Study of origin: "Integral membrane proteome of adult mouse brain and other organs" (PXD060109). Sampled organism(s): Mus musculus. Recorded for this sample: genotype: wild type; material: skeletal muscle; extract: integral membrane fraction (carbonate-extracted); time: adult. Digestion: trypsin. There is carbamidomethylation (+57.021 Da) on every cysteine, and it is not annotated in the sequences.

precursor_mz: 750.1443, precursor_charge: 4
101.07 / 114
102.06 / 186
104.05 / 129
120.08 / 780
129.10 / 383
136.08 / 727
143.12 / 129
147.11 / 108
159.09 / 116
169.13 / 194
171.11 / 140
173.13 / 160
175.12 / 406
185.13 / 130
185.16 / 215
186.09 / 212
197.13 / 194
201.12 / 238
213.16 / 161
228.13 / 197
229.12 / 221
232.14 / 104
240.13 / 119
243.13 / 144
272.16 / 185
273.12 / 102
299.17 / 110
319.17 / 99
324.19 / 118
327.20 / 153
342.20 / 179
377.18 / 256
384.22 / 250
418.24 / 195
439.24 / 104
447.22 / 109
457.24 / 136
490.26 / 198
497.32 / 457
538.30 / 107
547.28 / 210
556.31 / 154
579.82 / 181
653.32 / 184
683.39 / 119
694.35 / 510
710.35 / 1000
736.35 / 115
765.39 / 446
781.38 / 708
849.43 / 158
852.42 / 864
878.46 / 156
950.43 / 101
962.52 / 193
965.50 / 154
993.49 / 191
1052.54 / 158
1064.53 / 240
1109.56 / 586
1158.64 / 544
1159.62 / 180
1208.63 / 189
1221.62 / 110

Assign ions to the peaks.
175.12 [y1] | 377.18 [y3] | 490.26 [y4] | 653.32 [y5] | 710.35 [y6] | 781.38 [y7] | 852.42 [y8] | 965.50 [y9] | 1052.54 [y10] | 1109.56 [y11] | 1208.63 [y12] | 186.09 [b2] | 273.12 [b3] | 457.24 [b5] | 556.31 [b6] | 1221.62 [b13] | 538.30 [b6-H2O] | 228.13 [int GGL] | 272.16 [int SAL] | 324.19 [int LEV-H2O] | 327.20 [int VGGL] | 342.20 [int LEV] | 101.07 [immonium Q] | 102.06 [immonium E] | 136.08 [immonium Y]

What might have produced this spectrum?
GQSALVGSSYISALEVGGLVGSIAAGYLSDR
Conf.: secure, 99%

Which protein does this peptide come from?
Solute carrier family 37 (glucose-6-phosphate transporter), member 4 (Slc37a4, A0A1L1SUI3), residues 256 to 286 (not unique: other genes encoding it, 1).

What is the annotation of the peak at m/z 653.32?
At m/z 653.32: y5, corresponding to the last 5 residues (YLSDR), charge 1+.

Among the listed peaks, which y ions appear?
y1, y3, y4, y5, y6, y7, y8, y9, y10, y11 and y12.

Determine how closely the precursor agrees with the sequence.
The error is +0.9 ppm, given a calculated m/z of 750.1436.